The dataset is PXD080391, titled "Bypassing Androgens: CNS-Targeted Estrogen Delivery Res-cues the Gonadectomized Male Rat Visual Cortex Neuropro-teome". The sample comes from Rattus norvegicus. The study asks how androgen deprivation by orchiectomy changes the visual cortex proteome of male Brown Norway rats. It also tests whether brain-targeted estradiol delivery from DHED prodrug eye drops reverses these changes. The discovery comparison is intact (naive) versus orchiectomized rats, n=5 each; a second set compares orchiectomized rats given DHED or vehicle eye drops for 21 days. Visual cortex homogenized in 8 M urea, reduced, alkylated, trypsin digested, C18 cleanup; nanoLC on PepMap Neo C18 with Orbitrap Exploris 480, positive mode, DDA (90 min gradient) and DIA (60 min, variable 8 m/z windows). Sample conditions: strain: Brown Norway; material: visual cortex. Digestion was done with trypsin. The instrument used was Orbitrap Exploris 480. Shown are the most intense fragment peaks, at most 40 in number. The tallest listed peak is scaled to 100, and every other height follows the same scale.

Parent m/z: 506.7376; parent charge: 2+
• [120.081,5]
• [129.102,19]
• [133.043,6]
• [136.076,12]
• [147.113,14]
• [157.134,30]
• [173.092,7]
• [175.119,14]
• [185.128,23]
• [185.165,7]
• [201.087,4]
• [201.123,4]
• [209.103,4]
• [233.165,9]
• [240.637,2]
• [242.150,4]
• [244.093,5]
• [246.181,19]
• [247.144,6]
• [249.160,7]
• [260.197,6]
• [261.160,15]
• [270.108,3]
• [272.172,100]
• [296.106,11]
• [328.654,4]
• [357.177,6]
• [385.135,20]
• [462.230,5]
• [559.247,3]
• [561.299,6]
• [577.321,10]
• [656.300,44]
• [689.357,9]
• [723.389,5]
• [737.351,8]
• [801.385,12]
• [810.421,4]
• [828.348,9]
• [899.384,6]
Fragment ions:
157.134: a2
175.119: y1
185.128: b2
242.150: b3
244.093: internal-AGD
270.108: internal-GDP
272.172: y2
328.654: y6++
357.177: b4
385.135: internal-DPGD
559.247: y5
656.300: y6
828.348: y8
899.384: y9
Leading candidate: LAGDPGDDPR (confidence 0.99)
PTMs: none; Elemental formula: C41H65N13O17; Matched intensity: 56%; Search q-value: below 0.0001; Taxon: Rattus norvegicus; Precursor neutral mass: 1011.461 Da